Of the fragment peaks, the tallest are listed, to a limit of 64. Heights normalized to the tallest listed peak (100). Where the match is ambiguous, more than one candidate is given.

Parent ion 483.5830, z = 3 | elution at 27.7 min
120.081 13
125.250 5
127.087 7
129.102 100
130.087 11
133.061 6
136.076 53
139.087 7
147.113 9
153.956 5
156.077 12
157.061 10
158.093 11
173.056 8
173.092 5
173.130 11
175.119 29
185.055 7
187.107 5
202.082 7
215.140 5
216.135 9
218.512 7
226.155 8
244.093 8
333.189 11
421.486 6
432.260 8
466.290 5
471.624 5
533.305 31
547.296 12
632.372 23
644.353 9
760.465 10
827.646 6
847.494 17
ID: SNDGEVSKVTVSAR
ID confidence: very strong
Formula: C58H101N19O24
Precursor error: +0.3 ppm
Share of listed intensity explained: 31%
Cleavages seen: 8 of 13
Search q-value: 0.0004
Observed mass: 1447.727 Da
Annotated peaks: 158.093 = y1-NH3; 175.119 = y1; 185.055 = b2-NH3; 202.082 = b2; 333.189 = y3; 432.260 = y4; 533.305 = y5; 632.372 = y6; 760.465 = y7; 847.494 = y8

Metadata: Peptides were generated by digestion with trypsin. Acquisition was done on Q Exactive HF.